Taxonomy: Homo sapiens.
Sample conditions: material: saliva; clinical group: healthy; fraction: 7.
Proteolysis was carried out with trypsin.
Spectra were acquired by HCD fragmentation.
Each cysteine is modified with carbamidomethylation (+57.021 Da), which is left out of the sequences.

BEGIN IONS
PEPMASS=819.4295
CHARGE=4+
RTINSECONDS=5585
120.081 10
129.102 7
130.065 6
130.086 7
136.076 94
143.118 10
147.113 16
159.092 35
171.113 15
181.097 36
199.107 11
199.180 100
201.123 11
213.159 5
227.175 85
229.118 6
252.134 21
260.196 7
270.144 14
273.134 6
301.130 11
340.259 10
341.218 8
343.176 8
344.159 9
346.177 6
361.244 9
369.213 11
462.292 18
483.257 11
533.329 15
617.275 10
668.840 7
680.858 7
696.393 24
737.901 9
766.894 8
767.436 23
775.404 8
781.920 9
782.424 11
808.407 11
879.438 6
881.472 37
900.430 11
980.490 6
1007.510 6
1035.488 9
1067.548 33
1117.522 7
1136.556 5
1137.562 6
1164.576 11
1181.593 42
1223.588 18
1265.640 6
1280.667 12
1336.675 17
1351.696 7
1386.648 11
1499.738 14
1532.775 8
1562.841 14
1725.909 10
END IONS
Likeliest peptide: LLLSEVDSHPLSSLAYPTAVNWNAYATTIK (99%)
Modified residues: none
Error: -1.0 ppm
Order not fixed by the main ion series: S4-A15, P17-T18
Annotation: 147.113 -> y1 +K; 260.196 -> y2 +I; 361.244 -> y3 +T; 462.292 -> y4 +T; 533.329 -> y5 +A; 696.393 -> y6 +Y; 767.436 -> y7 +A; 881.472 -> y8 +N; 1067.548 -> y9 +W; 1181.593 -> y10 +N; 1280.667 -> y11 +V; 1351.696 -> y12 +A; 775.404 -> y14++ +PT; 227.175 -> b2 +LL; 340.259 -> b3 +L; 1562.841 -> b15; 781.920 -> b15++; 1725.909 -> b16 +Y; 129.102 -> y1-H2O; 130.086 -> y1-NH3; 1164.576 -> y10-NH3; 1532.775 -> y14-NH3; 766.894 -> y14-NH3++; 680.858 -> b13-H2O++; 1499.738 -> b28-NH3++; 199.180 -> a2; 143.118 -> AV-CO internal; 171.113 -> AV internal; 181.097 -> PT-H2O internal; 199.107 -> PT internal; 201.123 -> LS internal; 229.118 -> EV internal; 252.134 -> PTA-H2O internal; 270.144 -> PTA internal; 273.134 -> NW-CO internal; 301.130 -> NW internal; 369.213 -> PTAV internal; 483.257 -> PTAVN internal; 136.076 -> imm Y; 159.092 -> imm W; 782.424 -> b15++ 13C